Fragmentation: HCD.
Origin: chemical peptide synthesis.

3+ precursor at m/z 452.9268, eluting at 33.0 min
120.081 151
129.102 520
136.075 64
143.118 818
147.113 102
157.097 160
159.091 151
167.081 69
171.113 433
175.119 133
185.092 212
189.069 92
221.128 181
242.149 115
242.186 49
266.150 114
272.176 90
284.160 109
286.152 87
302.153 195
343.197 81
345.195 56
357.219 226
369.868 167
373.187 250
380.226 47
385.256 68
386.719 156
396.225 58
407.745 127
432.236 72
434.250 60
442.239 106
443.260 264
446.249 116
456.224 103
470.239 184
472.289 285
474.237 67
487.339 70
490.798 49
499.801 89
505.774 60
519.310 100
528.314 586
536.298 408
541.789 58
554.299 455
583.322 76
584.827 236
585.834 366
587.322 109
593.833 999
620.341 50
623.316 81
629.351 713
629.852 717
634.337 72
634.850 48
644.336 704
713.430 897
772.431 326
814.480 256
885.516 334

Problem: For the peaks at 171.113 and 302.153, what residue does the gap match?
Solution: Between the peaks lies a gap of 131.040, matching methionine (M), for which the residue mass is 131.040.

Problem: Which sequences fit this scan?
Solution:
1. AVMGLATPEARLK, probability 0.99

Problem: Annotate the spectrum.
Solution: y1-18 = 129.10 | a2 = 143.12 | y1 = 147.11 | b2 = 171.11 | MG internal = 189.07 | GLA internal = 242.15 | y2-18 = 242.19 | b3 = 302.15 | GLAT internal = 343.20 | y6^2+ = 357.22 | y11^3+ = 396.23 | y7^2+ = 407.75 | y8^2+ = 443.26 | y4 = 487.34 | y9-18^2+ = 490.80 | y9^2+ = 499.80 | y10-18^2+ = 519.31 | y10^2+ = 528.31 | y11-18^2+ = 584.83 | y11^2+ = 593.83 | y12-17^2+ = 634.85 | y6 = 713.43 | y7 = 814.48 | y8 = 885.52